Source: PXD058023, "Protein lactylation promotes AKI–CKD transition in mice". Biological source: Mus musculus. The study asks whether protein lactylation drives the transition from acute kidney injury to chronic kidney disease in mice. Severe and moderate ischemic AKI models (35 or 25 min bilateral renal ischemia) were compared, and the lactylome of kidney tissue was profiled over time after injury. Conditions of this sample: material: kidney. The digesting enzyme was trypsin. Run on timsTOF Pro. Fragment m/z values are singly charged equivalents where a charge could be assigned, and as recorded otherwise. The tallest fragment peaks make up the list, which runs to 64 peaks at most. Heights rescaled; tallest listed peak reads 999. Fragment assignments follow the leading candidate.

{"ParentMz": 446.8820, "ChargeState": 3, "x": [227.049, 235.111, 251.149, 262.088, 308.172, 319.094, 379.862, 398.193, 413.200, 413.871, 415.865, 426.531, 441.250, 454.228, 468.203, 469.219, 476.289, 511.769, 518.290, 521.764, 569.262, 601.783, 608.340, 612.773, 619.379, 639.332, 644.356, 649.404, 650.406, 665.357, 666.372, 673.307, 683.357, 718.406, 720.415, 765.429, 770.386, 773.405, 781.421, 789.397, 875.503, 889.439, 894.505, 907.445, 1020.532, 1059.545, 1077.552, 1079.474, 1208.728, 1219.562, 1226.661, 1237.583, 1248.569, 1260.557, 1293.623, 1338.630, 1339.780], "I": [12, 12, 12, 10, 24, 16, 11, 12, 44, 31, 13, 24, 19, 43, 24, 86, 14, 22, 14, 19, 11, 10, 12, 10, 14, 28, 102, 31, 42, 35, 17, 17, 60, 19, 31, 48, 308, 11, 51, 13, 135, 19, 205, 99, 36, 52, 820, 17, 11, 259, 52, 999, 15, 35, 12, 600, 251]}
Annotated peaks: y(9) = 1237.583, y(8) = 1077.552, precursor = 1338.630, y(5) = 770.386, y(9)-H2O = 1219.562, y(6) = 907.445, y(3) = 469.219, y(4) = 683.357, y(8)-H2O = 1059.545, y(9)(3+) = 413.200, y(6)(2+) = 454.228, y(7) = 1020.532, int. GIH = 308.172, int. C[Carbamidomethyl]GIH = 468.203, y(6)-H2O = 889.439, int. IH = 251.149, y(3)(2+) = 235.111, b(2) = 262.088
Proposed peptide: TC[Carbamidomethyl]GIHSK[hydroxyisobutyryl]YMR
Confidence in the match: highly likely, 90%
PTMs: carbamidomethylation on C2 and hydroxyisobutyrylation on K7; Chemical formula: C56H91N17O17S2; Calculated monoisotopic mass: 1337.6220 Da; Matched intensity: 71%; Backbone bonds with an ion: 7 of 9; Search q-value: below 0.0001; Protein: Ectonucleotide pyrophosphatase/phosphodiesterase family member 3 (Enpp3, Q6DYE8); Protein's organism: Mus musculus; Neutral mass: 1337.624 Da; Stretches of unproven order: Y8-R10